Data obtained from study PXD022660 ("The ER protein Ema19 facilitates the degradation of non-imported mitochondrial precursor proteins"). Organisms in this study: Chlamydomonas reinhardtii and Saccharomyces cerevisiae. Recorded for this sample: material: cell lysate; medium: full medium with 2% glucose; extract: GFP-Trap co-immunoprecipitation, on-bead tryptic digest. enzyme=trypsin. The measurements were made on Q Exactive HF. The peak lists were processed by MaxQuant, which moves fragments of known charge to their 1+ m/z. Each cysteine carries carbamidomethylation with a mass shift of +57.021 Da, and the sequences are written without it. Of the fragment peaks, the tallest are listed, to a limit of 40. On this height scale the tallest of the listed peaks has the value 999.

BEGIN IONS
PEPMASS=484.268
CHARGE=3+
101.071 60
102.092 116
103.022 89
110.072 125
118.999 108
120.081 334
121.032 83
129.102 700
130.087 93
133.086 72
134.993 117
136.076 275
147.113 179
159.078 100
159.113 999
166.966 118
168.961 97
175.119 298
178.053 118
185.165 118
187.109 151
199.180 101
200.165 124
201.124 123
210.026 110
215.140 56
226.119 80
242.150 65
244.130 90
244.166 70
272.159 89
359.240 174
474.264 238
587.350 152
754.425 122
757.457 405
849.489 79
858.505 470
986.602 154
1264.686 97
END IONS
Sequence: SVYDKTGLLDLAR
Assignment confidence: near certain, 99%
Runners-up: none in contention
Modifications: none
Chemical formula: C64H107N17O21
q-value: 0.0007
From protein: Bifunctional purine biosynthesis protein ADE17 (ADE17, P38009)
Protein positions: 11-23
Order not shown by the fragments: S1-V2, Y3-D4, G7-L8, L11-A12
Fragment matches: 136.08 (Imm-Y), 159.08 (internal TG), 159.11 (a2), 175.12 (y1), 187.11 (b2), 244.13 (internal DK), 272.16 (internal TGL), 359.24 (y3), 474.26 (y4), 587.35 (y5), 757.46 (y7), 858.51 (y8), 986.60 (y9), 1264.69 (y11)